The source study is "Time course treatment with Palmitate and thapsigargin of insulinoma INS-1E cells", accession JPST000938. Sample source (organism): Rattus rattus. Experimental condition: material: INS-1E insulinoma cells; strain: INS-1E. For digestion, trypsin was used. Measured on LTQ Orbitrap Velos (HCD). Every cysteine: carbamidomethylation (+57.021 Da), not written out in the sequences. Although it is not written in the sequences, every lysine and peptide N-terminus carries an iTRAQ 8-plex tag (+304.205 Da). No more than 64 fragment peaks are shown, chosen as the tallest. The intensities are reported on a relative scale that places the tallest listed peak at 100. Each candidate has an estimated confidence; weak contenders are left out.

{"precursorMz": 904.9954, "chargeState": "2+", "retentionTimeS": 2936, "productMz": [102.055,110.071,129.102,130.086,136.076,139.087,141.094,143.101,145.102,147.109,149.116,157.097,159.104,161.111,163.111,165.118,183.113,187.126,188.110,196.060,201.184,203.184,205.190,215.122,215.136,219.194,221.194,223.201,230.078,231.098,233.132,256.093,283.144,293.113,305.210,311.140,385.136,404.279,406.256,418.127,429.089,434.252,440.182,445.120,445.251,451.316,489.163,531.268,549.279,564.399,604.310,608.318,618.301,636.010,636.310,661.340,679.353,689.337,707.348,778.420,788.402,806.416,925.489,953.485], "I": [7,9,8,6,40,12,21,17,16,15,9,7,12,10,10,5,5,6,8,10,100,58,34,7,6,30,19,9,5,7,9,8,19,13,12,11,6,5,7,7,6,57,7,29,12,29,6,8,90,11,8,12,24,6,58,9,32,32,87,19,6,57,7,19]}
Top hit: EDSAVFYELK
Certainty: 99%
Modified residues: only the fixed ones | Calculated mass: 1807.9817 Da | Precursor mass error: -3.0 ppm | Cleavages seen: 8 of 9 | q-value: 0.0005 | Precursor neutral mass: 1807.976 Da | Order not fixed by the main ion series: Y7-E8
Ions assigned: {"y1 +K": 451.316, "y2 +L": 564.399, "b1 +E": 434.252, "b2 +D": 549.279, "b3 +S": 636.310, "b4 +A": 707.348, "b5 +V": 806.416, "b6 +F": 953.485, "b2-H2O": 531.268, "b3-H2O": 618.301, "b4-H2O": 689.337, "b5-H2O": 788.402, "a1": 406.256, "a3": 608.318, "a4": 679.353, "a5": 778.420, "a6": 925.489, "FY-CO internal": 283.144, "YE internal": 293.113, "FY internal": 311.140, "FYE internal": 440.182, "Imm-E": 102.055, "Imm-Y": 136.076, "intact tag": 305.210}